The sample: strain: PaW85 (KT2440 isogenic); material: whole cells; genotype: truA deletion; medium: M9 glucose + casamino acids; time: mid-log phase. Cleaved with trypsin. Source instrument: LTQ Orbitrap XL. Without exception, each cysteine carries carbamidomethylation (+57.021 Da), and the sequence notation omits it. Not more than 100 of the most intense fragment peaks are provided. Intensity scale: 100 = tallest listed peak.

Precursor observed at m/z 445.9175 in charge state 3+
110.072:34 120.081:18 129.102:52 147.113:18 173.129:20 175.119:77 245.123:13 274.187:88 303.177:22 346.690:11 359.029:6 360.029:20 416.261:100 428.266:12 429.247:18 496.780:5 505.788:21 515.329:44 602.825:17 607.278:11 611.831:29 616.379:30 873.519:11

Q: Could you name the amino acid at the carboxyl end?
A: Residue: arginine (R).

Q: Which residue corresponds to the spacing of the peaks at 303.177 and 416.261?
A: A residue mass of 113.084, that of leucine or isoleucine (L/I), matches the observed gap of 113.084.

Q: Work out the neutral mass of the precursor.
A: Mass (neutral) 1334.731 Da, computed as (m/z − 1.00728) × 3.

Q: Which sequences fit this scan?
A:
1. LPDHSGLTVLQR (confidence 0.99)

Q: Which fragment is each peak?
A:
immonium H 110.072
y1 175.119
y2 303.177
y3 416.261
y9-H2O++ 496.780
y9++ 505.788
y4 515.329
y11-H2O++ 602.825
b6 607.278
y11++ 611.831
y5 616.379
y8 873.519

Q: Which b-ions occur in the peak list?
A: b6.

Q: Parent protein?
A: histidine kinase (PP_3761, Q88GG3), residues 816 to 827.

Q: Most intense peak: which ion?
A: The ion y3 accounts for m/z 416.261: the last 3 residues (LQR), charge 1+.

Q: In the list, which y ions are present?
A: y1, y2, y3, y4, y5, y8, y9 and y11.